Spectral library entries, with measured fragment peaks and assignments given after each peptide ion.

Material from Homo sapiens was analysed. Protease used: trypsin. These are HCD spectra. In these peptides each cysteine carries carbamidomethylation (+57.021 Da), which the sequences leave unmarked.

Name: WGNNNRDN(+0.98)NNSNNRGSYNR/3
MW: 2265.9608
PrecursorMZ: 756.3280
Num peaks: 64
112.0872 7 immonium R-17
130.0652 8
132.0808 7
136.0755 2 immonium Y
158.0925 2 y1-17
159.0916 30 immonium W
170.0598 6
175.1189 19 y1
209.9206 7
209.9267 2
227.0813 2
244.1079 2 b2
254.1243 2
255.1092 2
272.1346 2 y2-17
425.2010 10 y7-17^2
433.7147 100 y7^2
468.2253 2
482.2242 2 y8-17^2
491.7309 2
534.2524 5 y9^2
539.2571 2 y4
582.7612 4 y10-17^2
591.2743 15 y10^2
596.2780 16 y5
631.9395 2
637.2831 2 y16^3
640.2824 2
648.2957 16 y11^2
669.6177 2
692.3110 2
697.2969 2 y12-17^2
705.3168 2
705.8077 10 y12^2
713.3071 2
733.6291 5
735.3531 2 y6-17
736.6478 4
739.3010 7
742.3362 2 b6
744.9802 6
745.3103 11
746.3236 2
750.3243 6 prec-18^3
750.6531 33 prec-17^3
763.3226 4 y13^2
849.3964 6 y7-17
857.3646 14 b7
900.4081 2
946.9026 2 y16-17^2
963.4363 4 y8-17
972.3900 7 b8
995.4118 2
1003.9233 2 y17-17^2
1015.4182 2
1023.9221 4
1032.4329 10 y18-17^2
1038.4233 2 b18-17^2
1046.9299 8 b18^2
1055.9385 5
1086.4301 2 b9
1304.5367 5
1384.5247 2 b12-17
1401.5518 26 b12
Assignment confidence: confident

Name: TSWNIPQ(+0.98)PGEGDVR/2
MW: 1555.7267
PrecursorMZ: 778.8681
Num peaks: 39
159.0912 11 immonium W
175.1184 1 y1
200.1390 1 int NI-28
228.1330 2 int NI
273.1337 1 int WN-28
274.1177 2 int SW
274.1863 14 y2
284.1009 3
301.1284 13 int WN
357.1541 5 b3-18
369.1888 1
375.1644 2 b3
380.1935 1
388.1597 2 int SWN
398.2004 1
414.2121 3 int WNI
444.1848 2
446.2347 3 y4
461.2132 2 a4
471.1959 4 b4-18
472.1849 2 b4-17
489.2076 16 b4
501.2427 1 int SWNI
539.2598 2
556.2858 1
557.2709 4 y5-18
566.2677 1
567.2549 5
574.2974 6 a5
584.2806 4 b5-18
585.2676 6 b5-17
602.2914 13 b5
729.3500 19 y7
858.3940 2 y8
938.4257 1 y9-17
954.4588 1
955.4445 100 y9
1068.5303 4 y10
1182.5712 4 y11
Assignment confidence: confident

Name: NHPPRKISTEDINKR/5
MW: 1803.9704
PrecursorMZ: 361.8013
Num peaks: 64
110.0720 22 immonium H
129.0543 7
129.1025 17
132.1023 100
153.0658 5
165.0768 8
171.1016 12
175.1192 46 y1
179.0926 6
183.1130 3 int IS-18
189.1119 3
190.0614 20
193.0714 6
201.1239 25 int IS
207.0885 14
217.0724 7
218.0566 15
219.0803 3
224.1137 6 a2
226.1181 7
228.1342 6 int IN
229.1192 12 int DI
231.0973 3 int TE
231.1598 15
235.0830 63 b2-17
252.1096 47 b2
257.1602 10 y4-17^2
260.1967 8
265.6746 44 y4^2
282.7025 3
303.2147 43 y2
323.1878 10 y5^2
326.1449 5
343.0159 3
349.9939 8
354.7964 3
354.9910 8
355.1928 12
355.3902 6
358.5963 7
369.2239 8
372.2342 6
378.7038 8 y6-18^2
387.7099 3 y6^2
389.2259 11
389.4744 8
400.2312 21 y3-17
417.2578 61 y3
420.2116 5
425.8873 7 b11^3
426.2250 7 b11^3 iso1
428.2265 10
438.2320 10 y7^2
479.3074 7 int PPRK
481.7510 7 y8^2
486.2772 6 y12^3
504.2661 6
512.7766 23
518.9665 3
530.3422 10 y4
629.8139 6 b11-17^2
638.3239 3 b11^2
645.3706 11 y5
1024.5367 5
Assignment confidence: confident

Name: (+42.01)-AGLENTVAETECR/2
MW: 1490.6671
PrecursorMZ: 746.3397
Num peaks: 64
102.0552 15 immonium E
110.0714 11
120.0808 11
121.4194 8
125.0709 8
129.1026 34
130.0862 12
136.0754 23
143.0815 26 a2
147.1138 17
147.5005 9
153.0660 49 b2-18
155.0812 17
171.0764 61 b2
171.1130 9 int GL
173.1283 13 int TV-28
175.1190 49 y1
201.1234 10 int TV
215.1413 10 int LE-28
216.9883 8
226.0842 10
242.2326 8
243.1334 16 int LE
244.1432 10
244.1662 11
254.1505 20
256.1653 12 a3
266.1495 17 b3-18
284.1595 21 b3
309.4688 9
318.1205 13 y2-17
327.1325 14
335.1510 23 y2
355.9783 8
395.1952 9 b4-18
490.2404 9
497.1257 8
526.1584 10
565.2397 24 y4
592.2712 14
610.2799 20 b6-18
621.5000 8
648.3333 19
674.3056 28
680.5994 9
694.2833 28 y5
714.3698 16
761.5405 8
765.3198 100 y6
773.3512 11
777.3713 29
816.8791 9
830.3499 9
864.3868 57 y7
871.9553 8
890.4666 19
965.4363 32 y8
977.4755 15
1062.4438 20 y9-17
1079.4744 48 y9
1091.5452 14
1110.5477 8
1208.4862 20
1220.5747 16
Assignment confidence: confident